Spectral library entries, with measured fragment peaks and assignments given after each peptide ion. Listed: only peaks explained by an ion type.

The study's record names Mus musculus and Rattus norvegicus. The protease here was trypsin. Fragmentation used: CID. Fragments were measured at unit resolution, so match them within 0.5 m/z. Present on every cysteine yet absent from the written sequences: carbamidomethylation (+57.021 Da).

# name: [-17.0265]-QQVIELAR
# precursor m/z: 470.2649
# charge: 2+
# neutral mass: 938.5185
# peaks
765.36 | 19 "b7"; 737.37 | 14 "a7"; 700.40 | 5 "y6"; 601.30 | 17 "y5"; 581.18 | 33 "b5"; 488.20 | 100 "y4"; 453.08 | 7 "b4+i"; 452.08 | 75 "b4"; 434.17 | 8 "b4-H2O"; 359.15 | 38 "y3";
339.09 | 12 "b3"; 246.11 | 16 "y2"; 175.08 | 13 "y1"
How sure: secure, 99%

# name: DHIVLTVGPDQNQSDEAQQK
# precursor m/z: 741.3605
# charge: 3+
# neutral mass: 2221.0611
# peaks
1038.35 | 9 "b19^2"; 974.50 | 13 "b18^2"; 965.39 | 9 "b18-H2O^2"; 933.46 | 4 "y8"; 910.56 | 15 "b17^2"; 901.57 | 15 "b17-H2O^2"; 879.49 | 7 "y16^2"; 875.09 | 16 "b16^2"; 836.38 | 4 "b8+i"; 835.30 | 17 "b8";
823.08 | 36 "y15^2"; 810.57 | 6 "b15^2"; 806.40 | 5 "y7+i"; 805.32 | 29 "y7"; 779.33 | 7 "b7+i"; 778.43 | 31 "b7"; 772.62 | 14 "y14^2"; 761.39 | 11 "b7-H2O+i"; 760.32 | 39 "b7-H2O"; 722.79 | 100 "y13^2";
718.36 | 14 "y6"; 709.27 | 12 "b13^2"; 694.49 | 30 "y12^2"; 679.26 | 11 "b6"; 645.40 | 7 "b12^2"; 579.37 | 6 "b5+i"; 578.34 | 15 "b5"; 474.17 | 10 "y4"; 465.11 | 6 "b4"; 385.17 | 5 "y3-H2O";
366.07 | 3 "b3"; 275.15 | 5 "y2"
How sure: secure, 99%